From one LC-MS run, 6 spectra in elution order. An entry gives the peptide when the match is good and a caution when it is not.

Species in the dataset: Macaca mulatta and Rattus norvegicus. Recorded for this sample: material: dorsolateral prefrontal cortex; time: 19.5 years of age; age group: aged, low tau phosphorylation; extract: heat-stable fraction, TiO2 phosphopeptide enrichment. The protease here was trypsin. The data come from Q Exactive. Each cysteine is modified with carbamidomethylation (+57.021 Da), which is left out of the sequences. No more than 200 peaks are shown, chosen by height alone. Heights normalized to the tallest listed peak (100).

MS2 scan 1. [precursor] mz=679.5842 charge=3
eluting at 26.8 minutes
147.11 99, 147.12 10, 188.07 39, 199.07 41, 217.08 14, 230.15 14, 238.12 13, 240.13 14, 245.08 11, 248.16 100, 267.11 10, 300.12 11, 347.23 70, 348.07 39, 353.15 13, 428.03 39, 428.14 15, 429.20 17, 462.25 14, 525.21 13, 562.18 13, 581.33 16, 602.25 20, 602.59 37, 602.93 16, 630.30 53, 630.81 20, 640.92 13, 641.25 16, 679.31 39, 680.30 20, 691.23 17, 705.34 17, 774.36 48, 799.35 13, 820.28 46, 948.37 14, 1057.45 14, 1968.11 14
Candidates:
  EDT[+79.9663]DHEEKTS[+79.9663]NEDVTK (confidence 75%)
  EDTDHEEKT[+79.9663]S[+79.9663]NEDVTK (confidence 10%)
  EDT[+79.9663]DHEEKT[+79.9663]SNEDVTK (confidence 5%)
These differ only in where the modification sits.
Neutral mass: 2035.731 Da
Fragment matches (best match):
| m/z | ion |
|---|---|
| 147.11 | y1 |
| 217.08 | a2 |
| 230.15 | y2-H2O |
| 245.08 | b2 |
| 248.16 | y2 |
| 267.11 | int. HE |
| 347.23 | y3 |
| 462.25 | y4 |
| 705.34 | y6 |
| 774.36 | y7-H3PO4 |

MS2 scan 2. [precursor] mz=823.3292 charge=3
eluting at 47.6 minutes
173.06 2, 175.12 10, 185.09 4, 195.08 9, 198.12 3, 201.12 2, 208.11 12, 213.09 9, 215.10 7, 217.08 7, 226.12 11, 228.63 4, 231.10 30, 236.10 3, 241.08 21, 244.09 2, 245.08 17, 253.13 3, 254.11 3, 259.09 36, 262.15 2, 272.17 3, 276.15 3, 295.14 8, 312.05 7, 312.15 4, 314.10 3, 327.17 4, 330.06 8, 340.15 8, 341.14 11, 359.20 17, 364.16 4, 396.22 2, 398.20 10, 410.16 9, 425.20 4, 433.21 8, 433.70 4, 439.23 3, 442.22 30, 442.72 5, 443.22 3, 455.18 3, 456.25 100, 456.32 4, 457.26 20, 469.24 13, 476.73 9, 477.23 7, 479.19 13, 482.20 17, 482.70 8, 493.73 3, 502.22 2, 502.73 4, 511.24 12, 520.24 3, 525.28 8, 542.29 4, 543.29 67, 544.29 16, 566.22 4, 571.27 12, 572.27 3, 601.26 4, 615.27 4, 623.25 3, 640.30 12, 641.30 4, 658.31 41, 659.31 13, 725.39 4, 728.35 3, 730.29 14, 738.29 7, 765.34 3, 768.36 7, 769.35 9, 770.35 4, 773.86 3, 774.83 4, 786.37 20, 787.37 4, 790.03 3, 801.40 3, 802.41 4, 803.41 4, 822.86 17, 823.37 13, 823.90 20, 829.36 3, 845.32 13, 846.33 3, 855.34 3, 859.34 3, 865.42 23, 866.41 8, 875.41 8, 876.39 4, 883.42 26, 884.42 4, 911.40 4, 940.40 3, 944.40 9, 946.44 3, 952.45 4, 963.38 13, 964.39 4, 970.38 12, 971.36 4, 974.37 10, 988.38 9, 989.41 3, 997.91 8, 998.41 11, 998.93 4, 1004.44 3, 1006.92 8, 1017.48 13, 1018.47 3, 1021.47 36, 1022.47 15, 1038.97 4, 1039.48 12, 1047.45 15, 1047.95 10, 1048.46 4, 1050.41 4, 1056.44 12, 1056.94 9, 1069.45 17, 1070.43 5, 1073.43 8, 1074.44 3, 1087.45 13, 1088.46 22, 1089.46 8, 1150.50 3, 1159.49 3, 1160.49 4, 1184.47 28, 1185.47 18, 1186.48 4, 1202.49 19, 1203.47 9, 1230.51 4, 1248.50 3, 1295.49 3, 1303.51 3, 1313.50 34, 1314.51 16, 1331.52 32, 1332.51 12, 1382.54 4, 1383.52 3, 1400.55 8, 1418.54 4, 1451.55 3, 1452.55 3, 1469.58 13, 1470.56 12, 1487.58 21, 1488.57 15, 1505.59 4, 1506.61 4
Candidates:
  EEVDEDRDVDESS[+79.9663]PQDSPPSR (confidence 95%)
Precursor mass error: -0.1 ppm; Share of listed intensity explained: 57%; Bonds covered: 14 of 20; Neutral mass: 2466.966 Da
Fragment matches:
| m/z | ion |
|---|---|
| 175.12 | y1 |
| 185.09 | int. SP |
| 198.12 | int. PQ-CO |
| 215.10 | int. VD |
| 217.08 | int. ES |
| 226.12 | int. PQ |
| 228.63 | y4++ |
| 231.10 | a2 |
| 241.08 | b2-H2O |
| 244.09 | int. QD |
| 245.08 | int. DE |
| 259.09 | b2 |
| 262.15 | y2 |
| 340.15 | b3-H2O |
| 341.14 | int. PQD |
| 359.20 | y3 |
| 433.21 | y8-H2O++ |
| 433.70 | y8-NH3++ |
| 439.23 | y4-NH3 |
| 442.22 | y8++ |
| 442.72 | y8++ isotope |
| 443.22 | y8++ 2nd isotope |
| 455.18 | b4-H2O |
| 456.25 | y4 |
| 457.26 | y4 isotope |
| 476.73 | y9-H3PO4++ |
| 477.23 | y9-H3PO4++ isotope |
| 520.24 | y10-H3PO4++ |
| 525.28 | y5-H2O |
| 543.29 | y5 |
| 544.29 | y5 isotope |
| 640.30 | y6-H2O |
| 641.30 | y6-H2O isotope |
| 658.31 | y6 |
| 659.31 | y6 isotope |
| 768.36 | y7-H2O |
| 769.35 | y7-NH3 |
| 770.35 | y7-NH3 isotope |
| 786.37 | y7 |
| 855.34 | b7-H2O |
| 865.42 | y8-H2O |
| 883.42 | y8 |
| 884.42 | y8 isotope |
| 952.45 | y9-H3PO4 |
| 970.38 | b8-H2O |
| 971.36 | b8-NH3 |
| 988.38 | b8 |
| 1006.92 | y18-H3PO4++ |
| 1039.48 | y10-H3PO4 |
| 1069.45 | b9-H2O |
| 1070.43 | b9-NH3 |
| 1087.45 | b9 |
| 1184.47 | b10-H2O |
| 1185.47 | b10-H2O isotope |
| 1186.48 | b10-H2O 2nd isotope |
| 1202.49 | b10 |
| 1313.50 | b11-H2O |
| 1314.51 | b11-H2O isotope |
| 1331.52 | b11 |
| 1332.51 | b11 isotope |
| 1400.55 | b12-H2O |
| 1418.54 | b12 |
| 1487.58 | b13-H3PO4 |
| 1488.57 | b13-H3PO4 isotope |

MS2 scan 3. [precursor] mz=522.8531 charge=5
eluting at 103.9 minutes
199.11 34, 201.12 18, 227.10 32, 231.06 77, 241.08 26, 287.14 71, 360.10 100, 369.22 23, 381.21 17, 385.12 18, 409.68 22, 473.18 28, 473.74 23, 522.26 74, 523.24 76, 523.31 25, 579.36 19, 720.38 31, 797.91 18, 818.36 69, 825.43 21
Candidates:
  DDEIEEGDLPEHKRPSAPVDFSK (confidence 60%)
Neutral mass: 2609.229 Da
Fragment matches:
| m/z | ion |
|---|---|
| 231.06 | b2 |
| 360.10 | b3 |
| 381.21 | y3 |
| 473.18 | b4 |
| 797.91 | y14++ |

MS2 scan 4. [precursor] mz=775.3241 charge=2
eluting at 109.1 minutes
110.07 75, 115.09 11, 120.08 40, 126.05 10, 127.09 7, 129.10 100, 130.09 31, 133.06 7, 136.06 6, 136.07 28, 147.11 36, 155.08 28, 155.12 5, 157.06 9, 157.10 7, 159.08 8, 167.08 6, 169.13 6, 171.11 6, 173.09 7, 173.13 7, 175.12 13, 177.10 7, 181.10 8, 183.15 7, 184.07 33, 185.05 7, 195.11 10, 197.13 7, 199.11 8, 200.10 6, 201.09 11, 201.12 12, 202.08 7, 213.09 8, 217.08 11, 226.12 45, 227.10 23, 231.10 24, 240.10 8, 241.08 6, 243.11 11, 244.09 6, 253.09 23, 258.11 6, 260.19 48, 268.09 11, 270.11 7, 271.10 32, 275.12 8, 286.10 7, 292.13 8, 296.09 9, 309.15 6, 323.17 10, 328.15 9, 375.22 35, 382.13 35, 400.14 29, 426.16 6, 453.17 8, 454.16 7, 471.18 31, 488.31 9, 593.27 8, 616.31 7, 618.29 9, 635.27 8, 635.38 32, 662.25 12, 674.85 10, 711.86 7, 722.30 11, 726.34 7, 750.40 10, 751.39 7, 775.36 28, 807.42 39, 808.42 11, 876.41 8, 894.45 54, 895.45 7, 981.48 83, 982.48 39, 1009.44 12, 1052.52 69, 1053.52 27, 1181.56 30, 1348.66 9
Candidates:
  NSS[+79.9663]EASSGDFLDLK (confidence 80%)
  NS[+79.9663]SEASSGDFLDLK (confidence 20%)
These differ only in where the modification sits.
Neutral mass: 1548.634 Da
Fragment matches (best match):
| m/z | ion |
|---|---|
| 120.08 | Imm-F |
| 129.10 | y1-H2O |
| 130.09 | y1-NH3 |
| 147.11 | y1 |
| 159.08 | int. AS |
| 173.09 | int. EA-CO |
| 184.07 | b2-H2O |
| 185.05 | b2-NH3 |
| 201.09 | int. EA |
| 202.08 | b2 |
| 260.19 | y2 |
| 271.10 | b3-H3PO4 |
| 375.22 | y3 |
| 400.14 | b4-H3PO4 |
| 471.18 | b5-H3PO4 |
| 488.31 | y4 |
| 635.38 | y5 |
| 726.34 | p-H3PO4++ |
| 750.40 | y6 |
| 807.42 | y7 |
| 808.42 | y7 isotope |
| 894.45 | y8 |
| 895.45 | y8 isotope |
| 981.48 | y9 |
| 982.48 | y9 isotope |
| 1052.52 | y10 |
| 1053.52 | y10 isotope |
| 1181.56 | y11 |

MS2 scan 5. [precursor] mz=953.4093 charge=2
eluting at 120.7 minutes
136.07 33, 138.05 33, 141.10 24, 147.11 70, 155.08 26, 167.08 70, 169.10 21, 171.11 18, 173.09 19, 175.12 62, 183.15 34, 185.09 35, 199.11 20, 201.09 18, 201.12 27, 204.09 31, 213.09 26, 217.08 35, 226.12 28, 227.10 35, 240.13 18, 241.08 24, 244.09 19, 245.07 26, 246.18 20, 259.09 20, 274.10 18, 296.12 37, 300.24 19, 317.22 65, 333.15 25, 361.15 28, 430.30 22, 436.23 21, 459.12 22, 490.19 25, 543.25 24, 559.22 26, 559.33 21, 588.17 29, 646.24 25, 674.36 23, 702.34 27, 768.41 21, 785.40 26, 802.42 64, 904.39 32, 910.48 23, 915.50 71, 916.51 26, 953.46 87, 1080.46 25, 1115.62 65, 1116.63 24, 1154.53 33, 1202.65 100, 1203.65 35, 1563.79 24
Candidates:
  ET[+79.9663]S[+79.9663]PESSLIQDEIAVK (confidence 98%)
Precursor mass error: -0.9 ppm; Share of listed intensity explained: 35%; Bonds covered: 10 of 15; Neutral mass: 1904.804 Da
Fragment matches:
| m/z | ion |
|---|---|
| 147.11 | y1 |
| 213.09 | b2-H3PO4 |
| 246.18 | y2 |
| 317.22 | y3 |
| 430.30 | y4 |
| 559.33 | y5 |
| 674.36 | y6 |
| 785.40 | y7-NH3 |
| 802.42 | y7 |
| 915.50 | y8 |
| 916.51 | y8 isotope |
| 1115.62 | y10 |
| 1116.63 | y10 isotope |
| 1202.65 | y11 |
| 1203.65 | y11 isotope |

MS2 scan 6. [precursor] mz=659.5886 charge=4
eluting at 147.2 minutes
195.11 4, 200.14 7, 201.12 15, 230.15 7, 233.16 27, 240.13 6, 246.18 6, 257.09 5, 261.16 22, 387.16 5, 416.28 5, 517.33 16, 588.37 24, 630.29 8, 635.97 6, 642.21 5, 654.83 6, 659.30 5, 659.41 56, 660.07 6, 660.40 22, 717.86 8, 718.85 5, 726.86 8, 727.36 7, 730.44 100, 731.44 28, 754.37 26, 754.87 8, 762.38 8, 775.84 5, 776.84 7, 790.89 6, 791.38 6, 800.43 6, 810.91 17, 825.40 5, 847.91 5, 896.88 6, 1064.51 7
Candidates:
  TKEQAS[+79.9663]HLGGAVFSGAGNIAAATGLVK (confidence 85%)
Precursor mass error: +3.3 ppm; Share of listed intensity explained: 48%; Bonds covered: 9 of 26; Neutral mass: 2634.325 Da
Fragment matches:
| m/z | ion |
|---|---|
| 200.14 | y4-NH3++ |
| 230.15 | b2 |
| 246.18 | y2 |
| 416.28 | y4 |
| 517.33 | y5 |
| 588.37 | y6 |
| 630.29 | b12++ |
| 635.97 | b19+++ |
| 654.83 | b13-H3PO4++ |
| 726.86 | b15-H3PO4++ |
| 727.36 | b15-H3PO4++ isotope |
| 730.44 | y8 |
| 731.44 | y8 isotope |
| 762.38 | b16-H3PO4++ |
| 775.84 | b15++ |
| 790.89 | b17-H3PO4++ |
| 847.91 | b18-H3PO4++ |
| 896.88 | b18++ |